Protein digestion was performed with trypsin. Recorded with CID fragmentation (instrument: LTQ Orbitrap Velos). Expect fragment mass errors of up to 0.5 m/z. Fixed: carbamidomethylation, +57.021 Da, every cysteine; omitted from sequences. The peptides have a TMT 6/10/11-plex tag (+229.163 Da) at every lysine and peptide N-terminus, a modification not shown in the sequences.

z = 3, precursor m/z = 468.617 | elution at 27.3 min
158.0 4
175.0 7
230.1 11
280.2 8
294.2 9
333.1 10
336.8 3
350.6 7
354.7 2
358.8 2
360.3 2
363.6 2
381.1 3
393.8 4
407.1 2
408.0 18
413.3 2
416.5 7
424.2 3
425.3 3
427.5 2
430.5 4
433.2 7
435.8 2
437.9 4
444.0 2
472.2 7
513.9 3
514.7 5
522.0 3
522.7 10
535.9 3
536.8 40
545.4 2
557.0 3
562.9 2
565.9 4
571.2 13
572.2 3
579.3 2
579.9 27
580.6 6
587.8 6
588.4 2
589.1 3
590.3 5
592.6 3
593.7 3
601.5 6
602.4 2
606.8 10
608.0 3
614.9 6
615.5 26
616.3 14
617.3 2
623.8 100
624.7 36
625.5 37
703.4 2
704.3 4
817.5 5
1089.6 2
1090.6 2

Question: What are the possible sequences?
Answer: KLNQESAR (confidence 0.99)

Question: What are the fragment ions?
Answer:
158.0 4 unknown
175.0 7 y(1)
230.1 11 unknown
280.2 8 unknown
294.2 9 b(1)^2
333.1 10 y(3)
336.8 3 unknown
350.6 7 unknown
354.7 2 unknown
358.8 2 unknown
360.3 2 unknown
363.6 2 unknown
381.1 3 unknown
393.8 4 unknown
407.1 2 unknown
408.0 18 b(3)^2
413.3 2 unknown
416.5 7 unknown
424.2 3 unknown
425.3 3 unknown
427.5 2 unknown
430.5 4 unknown
433.2 7 unknown
435.8 2 unknown
437.9 4 unknown
444.0 2 unknown
472.2 7 unknown
513.9 3 unknown
514.7 5 unknown
522.0 3 unknown
522.7 10 unknown
535.9 3 unknown
536.8 40 b(5)^2
545.4 2 unknown
557.0 3 unknown
562.9 2 unknown
565.9 4 unknown
571.2 13 b(6)-H2O^2 or b(6)-NH3^2
572.2 3 unknown
579.3 2 unknown
579.9 27 b(6)^2
580.6 6 unknown
587.8 6 unknown
588.4 2 unknown
589.1 3 unknown
590.3 5 y(5)
592.6 3 unknown
593.7 3 unknown
601.5 6 unknown
602.4 2 unknown
606.8 10 b(7)-H2O^2 or b(7)-NH3^2
608.0 3 unknown
614.9 6 unknown
615.5 26 b(7)^2
616.3 14 unknown
617.3 2 unknown
623.8 100 unknown
624.7 36 unknown
625.5 37 unknown
703.4 2 unknown
704.3 4 y(6)
817.5 5 y(7)
1089.6 2 unknown
1090.6 2 unknown

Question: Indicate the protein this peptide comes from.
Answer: KOW domain-containing protein (PCAL00307_LOCUS3691, A0A7S3ZN29), residues 636 to 643; it is shared, with other genes numbering 1.